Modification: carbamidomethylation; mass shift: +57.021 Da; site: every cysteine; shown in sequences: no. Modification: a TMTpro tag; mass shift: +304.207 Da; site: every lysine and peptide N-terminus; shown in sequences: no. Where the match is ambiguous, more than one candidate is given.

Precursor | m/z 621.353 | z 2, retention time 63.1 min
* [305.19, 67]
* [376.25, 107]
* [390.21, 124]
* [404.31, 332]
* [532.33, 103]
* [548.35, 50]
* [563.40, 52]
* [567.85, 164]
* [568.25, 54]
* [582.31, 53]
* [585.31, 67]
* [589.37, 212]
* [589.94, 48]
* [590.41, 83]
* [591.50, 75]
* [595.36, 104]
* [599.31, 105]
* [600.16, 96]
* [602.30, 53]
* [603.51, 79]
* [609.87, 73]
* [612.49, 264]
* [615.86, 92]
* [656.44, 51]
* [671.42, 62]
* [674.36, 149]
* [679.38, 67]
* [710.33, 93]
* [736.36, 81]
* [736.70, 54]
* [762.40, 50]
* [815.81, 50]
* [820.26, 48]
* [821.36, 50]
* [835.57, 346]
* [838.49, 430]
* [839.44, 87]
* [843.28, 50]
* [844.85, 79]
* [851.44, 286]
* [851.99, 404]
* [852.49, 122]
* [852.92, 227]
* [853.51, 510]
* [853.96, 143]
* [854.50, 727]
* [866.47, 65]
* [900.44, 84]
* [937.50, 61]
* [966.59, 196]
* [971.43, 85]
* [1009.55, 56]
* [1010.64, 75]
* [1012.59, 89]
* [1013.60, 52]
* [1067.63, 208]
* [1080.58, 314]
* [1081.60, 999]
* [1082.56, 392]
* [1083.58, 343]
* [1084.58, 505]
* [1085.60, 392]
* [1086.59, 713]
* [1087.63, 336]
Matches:
* VQFGVMTR | 99%
PTMs: only the fixed ones
Formula: C49[13C]7H93N13[15N]2O14S
Calculated mass: 1240.6923 Da
Backbone bonds with an ion: 7 of 7
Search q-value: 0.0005
Order not shown by the fragments: none
Explained peaks:
- a1, 376.25
- y3-NH3, 390.21
- b1, 404.31
- b2, 532.33
- y5, 563.40
- prec-H2O 2+, 612.49
- b3, 679.38
- y6, 710.33
- b4, 736.36
- y7-NH3, 821.36
- b5, 835.57
- y7, 838.49
- y7 isotope, 839.44
- b6, 966.59
- b7, 1067.63

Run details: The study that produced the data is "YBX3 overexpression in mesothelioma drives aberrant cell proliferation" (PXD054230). Sample: Homo sapiens. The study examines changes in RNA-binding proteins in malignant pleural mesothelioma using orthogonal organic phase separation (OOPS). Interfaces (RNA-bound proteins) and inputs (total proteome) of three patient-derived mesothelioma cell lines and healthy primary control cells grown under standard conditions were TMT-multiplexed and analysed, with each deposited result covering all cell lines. Conditions of this sample: material: cultured cells; mixed conditions: mesothelioma patient-derived cell lines 7T, 8T, 13T and healthy primary control cells. Peptides were generated by digestion with trypsin. For these measurements the instrument was Orbitrap Fusion Lumos and fragmentation was done by CID. MS2 resolution: low (0.5 m/z tolerance).